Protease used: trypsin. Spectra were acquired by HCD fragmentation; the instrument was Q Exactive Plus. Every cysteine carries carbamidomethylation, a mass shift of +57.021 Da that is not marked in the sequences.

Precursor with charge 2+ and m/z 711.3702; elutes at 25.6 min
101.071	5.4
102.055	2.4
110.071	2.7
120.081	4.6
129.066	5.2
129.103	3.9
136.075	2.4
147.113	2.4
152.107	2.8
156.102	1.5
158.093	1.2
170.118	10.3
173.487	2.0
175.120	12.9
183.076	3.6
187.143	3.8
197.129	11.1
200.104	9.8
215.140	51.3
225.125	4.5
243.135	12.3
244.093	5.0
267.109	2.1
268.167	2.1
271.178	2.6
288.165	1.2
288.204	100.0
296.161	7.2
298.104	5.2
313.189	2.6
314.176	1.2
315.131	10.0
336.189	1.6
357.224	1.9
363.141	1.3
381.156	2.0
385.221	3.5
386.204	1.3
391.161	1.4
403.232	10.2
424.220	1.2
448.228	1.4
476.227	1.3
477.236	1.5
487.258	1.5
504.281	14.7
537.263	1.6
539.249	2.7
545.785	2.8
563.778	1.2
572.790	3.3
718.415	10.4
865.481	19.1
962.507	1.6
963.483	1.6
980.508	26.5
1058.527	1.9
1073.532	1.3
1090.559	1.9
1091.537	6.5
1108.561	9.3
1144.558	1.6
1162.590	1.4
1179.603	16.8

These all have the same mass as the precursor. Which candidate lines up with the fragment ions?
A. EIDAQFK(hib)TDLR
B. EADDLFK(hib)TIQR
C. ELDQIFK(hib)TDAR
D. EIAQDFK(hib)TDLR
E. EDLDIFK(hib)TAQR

Candidate D. Matches (b and y ions) = 8 for A, 1 for B, 3 for C, 11 for D and 1 for E.

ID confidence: good, 90%
Marked peaks: [(101.07, "immonium Q"), (102.06, "a1"), (120.08, "immonium F"), (158.09, "y1-NH3"), (175.12, "y1"), (200.10, "internal-AQ"), (215.14, "a2"), (225.13, "b2-H2O"), (243.14, "b2"), (244.09, "internal-QD"), (271.18, "y2-NH3"), (288.20, "y2"), (296.16, "b3-H2O"), (313.19, "internal-IAQ"), (314.18, "b3"), (315.13, "internal-AQD"), (385.22, "y3-H2O"), (386.20, "y3-NH3"), (391.16, "internal-QDF"), (403.23, "y3"), (424.22, "b4-H2O"), (477.24, "internal-DFK(hib)"), (487.26, "y4-NH3"), (504.28, "y4"), (539.25, "b5-H2O"), (545.79, "y8-H2O++"), (718.42, "y5"), (865.48, "y6"), (963.48, "y7-NH3"), (980.51, "y7"), (1090.56, "y8-H2O"), (1091.54, "y8-NH3"), (1108.56, "y8"), (1179.60, "y9")]